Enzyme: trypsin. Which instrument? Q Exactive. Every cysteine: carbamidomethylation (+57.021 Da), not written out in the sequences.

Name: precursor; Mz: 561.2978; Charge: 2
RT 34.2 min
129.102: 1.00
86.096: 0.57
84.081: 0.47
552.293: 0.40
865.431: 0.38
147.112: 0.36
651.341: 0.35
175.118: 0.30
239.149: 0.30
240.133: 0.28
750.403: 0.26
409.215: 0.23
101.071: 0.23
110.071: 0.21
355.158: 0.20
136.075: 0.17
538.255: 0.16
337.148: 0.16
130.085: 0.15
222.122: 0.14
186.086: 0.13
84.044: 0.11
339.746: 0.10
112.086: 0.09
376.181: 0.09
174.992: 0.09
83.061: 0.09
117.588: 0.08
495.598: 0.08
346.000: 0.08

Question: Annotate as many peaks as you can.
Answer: 175.118 = y1 +R | 409.215 = y3 +SF | 538.255 = y4 +E | 651.341 = y5 +L | 750.403 = y6 +V | 865.431 = y7 +D | 239.149 = b2-18 | 240.133 = b2-17 | 355.158 = b3-17 | 101.071 = a1 | 552.293 = prec-18^2 | 84.044 = immonium E-18 | 84.081 = immonium K-17 | 86.096 = immonium L/I | 112.086 = immonium R-17

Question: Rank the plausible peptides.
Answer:
  QKDVLESFR - 99%

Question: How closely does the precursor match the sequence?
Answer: The computed m/z is 561.3011; the error is therefore -5.9 ppm.

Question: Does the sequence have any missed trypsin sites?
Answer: Missed cleavage count: 1; located after K2.

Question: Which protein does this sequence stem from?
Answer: Putative Outer membrane chaperone Skp (Modular protein) (NITMOv2_3539, A0A0K2GG71), residues 179 to 187.

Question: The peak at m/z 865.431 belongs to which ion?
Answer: Ion: y7. m/z: 865.431. Corresponds to the last 7 residues (DVLESFR), charge 1+.